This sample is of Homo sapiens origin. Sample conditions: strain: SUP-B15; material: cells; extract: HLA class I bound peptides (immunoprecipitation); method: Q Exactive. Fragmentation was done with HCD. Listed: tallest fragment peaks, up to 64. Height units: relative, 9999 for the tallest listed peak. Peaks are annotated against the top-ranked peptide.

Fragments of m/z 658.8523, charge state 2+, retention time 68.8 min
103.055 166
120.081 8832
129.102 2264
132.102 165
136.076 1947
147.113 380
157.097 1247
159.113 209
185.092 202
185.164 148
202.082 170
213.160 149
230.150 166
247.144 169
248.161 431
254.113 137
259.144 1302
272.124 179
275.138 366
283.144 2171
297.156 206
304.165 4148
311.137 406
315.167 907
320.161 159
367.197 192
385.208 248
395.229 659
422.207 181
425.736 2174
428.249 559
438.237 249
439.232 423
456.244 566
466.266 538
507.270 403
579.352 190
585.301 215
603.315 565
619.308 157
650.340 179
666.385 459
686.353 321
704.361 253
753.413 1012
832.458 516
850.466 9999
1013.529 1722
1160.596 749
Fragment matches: y1 +K = 147.113; y2 +T = 248.161; y3 +F = 395.229; y4 +A = 466.266; y5 +L = 579.352; y6 +S = 666.385; y7 +S = 753.413; y8 +P = 850.466; y8++ = 425.736; y9 +Y = 1013.529; y9++ = 507.270; y10 +F = 1160.596; b2 +GV = 157.097; b3 +F = 304.165; y2-H2O = 230.150; y8-H2O = 832.458; a2 = 129.102; precursor-NH3++ = 650.340; internal PS = 185.092; internal VF = 247.144; internal PSS-H2O = 254.113; internal PSS = 272.124; internal FY-CO = 283.144; internal FY = 311.137; internal AFT = 320.161; internal PSSL = 385.208; internal PSSLA = 456.244; internal PSSLAF = 603.315; F immonium = 120.081; Y immonium = 136.076
Suggested sequence: GVFYPSSLAFTK 99%
PTMs: none | Theoretical neutral mass: 1315.6812 Da | Mass error: +6.7 ppm | Intensity explained: 87% | Source protein: Complex I assembly factor TMEM126B, mitochondrial (TMEM126B, Q8IUX1) | Residues: 152-163 | Stretches of unproven order: G1-V2